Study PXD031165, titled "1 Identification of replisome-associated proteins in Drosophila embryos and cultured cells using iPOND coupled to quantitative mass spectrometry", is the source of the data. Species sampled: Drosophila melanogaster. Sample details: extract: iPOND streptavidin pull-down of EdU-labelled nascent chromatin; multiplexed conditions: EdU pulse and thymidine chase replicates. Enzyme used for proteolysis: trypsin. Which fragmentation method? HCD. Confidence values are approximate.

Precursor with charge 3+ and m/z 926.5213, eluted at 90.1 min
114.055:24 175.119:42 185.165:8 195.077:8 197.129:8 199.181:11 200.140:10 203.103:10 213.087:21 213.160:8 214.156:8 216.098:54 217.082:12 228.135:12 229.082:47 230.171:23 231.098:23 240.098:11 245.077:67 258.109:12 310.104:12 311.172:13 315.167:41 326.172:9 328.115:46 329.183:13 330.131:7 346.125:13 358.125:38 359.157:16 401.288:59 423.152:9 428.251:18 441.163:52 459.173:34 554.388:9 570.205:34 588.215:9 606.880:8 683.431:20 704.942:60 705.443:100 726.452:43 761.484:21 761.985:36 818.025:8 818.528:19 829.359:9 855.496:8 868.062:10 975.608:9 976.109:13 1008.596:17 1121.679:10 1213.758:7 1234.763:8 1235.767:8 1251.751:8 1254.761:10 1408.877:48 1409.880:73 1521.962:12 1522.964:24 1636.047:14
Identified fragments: y1 (175.119), y3 (401.288), y6 (726.452), y7 (855.496), y7 2+ (428.251), y8 2+ (606.880), y10 (1408.877), y10 2+ (704.942), y11 (1521.962), y11 2+ (761.484), y12 2+ (818.025), b1 (114.055), b2 (229.082), b3 (358.125), b4 (459.173), b5 (588.215), b7 (829.359), b4-H2O (441.163), b5-H2O (570.205), a3 (330.131), int(QLS-H2O) (311.172), int(SQV) (315.167), int(PLD) (326.172), int(DET-H2O) (328.115), int(QLS) (329.183), int(DET) (346.125), int(TEQ) (359.157), int(PVK(+229.16)) (554.388), int(PVK(+229.16)E) (683.431), intact tag (230.171), y10 2+ iso1 (705.443), y11 2+ iso1 (761.985), y10 iso1 (1409.880)
Interpretation: (+42.01)-ADETEQLSQVILPVK(+229.16)EPLDLIR - 99%
Monoisotopic mass: 2776.5425 Da; Mass error: -0.2 ppm; Explained intensity: 68%; Species: Drosophila melanogaster; Order not fixed by the main ion series: Q6-L7, S8-V10, P13-V14, P17-D19